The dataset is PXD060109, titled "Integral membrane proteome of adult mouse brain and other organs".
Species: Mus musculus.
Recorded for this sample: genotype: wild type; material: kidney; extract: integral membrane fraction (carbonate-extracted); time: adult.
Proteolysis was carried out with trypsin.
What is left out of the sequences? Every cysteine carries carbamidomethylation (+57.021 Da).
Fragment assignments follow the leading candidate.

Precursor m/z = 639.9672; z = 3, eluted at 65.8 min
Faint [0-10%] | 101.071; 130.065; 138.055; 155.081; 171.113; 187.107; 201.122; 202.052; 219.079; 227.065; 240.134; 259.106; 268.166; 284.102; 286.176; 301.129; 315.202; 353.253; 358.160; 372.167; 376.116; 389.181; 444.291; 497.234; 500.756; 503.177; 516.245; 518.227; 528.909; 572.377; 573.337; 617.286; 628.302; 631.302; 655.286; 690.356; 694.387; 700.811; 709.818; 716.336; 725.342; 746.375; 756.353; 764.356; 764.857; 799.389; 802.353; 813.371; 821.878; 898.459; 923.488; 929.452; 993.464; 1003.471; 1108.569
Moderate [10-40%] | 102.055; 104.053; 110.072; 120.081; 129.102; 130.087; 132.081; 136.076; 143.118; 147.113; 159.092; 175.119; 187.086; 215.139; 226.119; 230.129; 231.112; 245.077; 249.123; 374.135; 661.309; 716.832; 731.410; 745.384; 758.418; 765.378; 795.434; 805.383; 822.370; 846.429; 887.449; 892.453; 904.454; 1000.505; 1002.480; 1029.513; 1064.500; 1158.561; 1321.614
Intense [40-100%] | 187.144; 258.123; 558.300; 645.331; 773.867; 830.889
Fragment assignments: 147.11 is y(1) +K | 745.38 is y(6) | 892.45 is y(7) +F | 1029.51 is y(8) +H | 1158.56 is y(9) +E | 1321.61 is y(10) +Y | 661.31 is y(10)²⁺ | 725.34 is y(11)²⁺ +Q | 773.87 is y(12)²⁺ +P | 516.25 is y(12)³⁺ | 830.89 is y(13)²⁺ +N | 258.12 is b(2) +AW | 372.17 is b(3) +N | 821.88 is b(13)²⁺ | 129.10 is y(1)-H2O | 130.09 is y(1)-NH3 | 631.30 is y(5)-NH3 | 716.34 is y(11)-H2O²⁺ | 716.83 is y(11)-NH3²⁺ | 764.86 is y(12)-H2O²⁺ | 822.37 is y(13)-NH3²⁺ | 230.13 is a(2) | 389.18 is internal-PQY | 518.23 is internal-PQYE | 655.29 is internal-PQYEH | 802.35 is internal-PQYEHF | 101.07 is imm. Q | 102.06 is imm. E | 110.07 is imm. H | 120.08 is imm. F | 136.08 is imm. Y | 159.09 is imm. W
Ranked matches:
  AWNPQYEHFPSREEK, probability 0.99
PTMs: none | Chemical formula: C87H120N24O26 | Calculated mass: 1916.8806 Da | Matched intensity: 42% | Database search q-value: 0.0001 | Source protein: Sodium-dependent neutral amino acid transporter B(0)AT3 (Slc6a18, O88576) | Organism: Mus musculus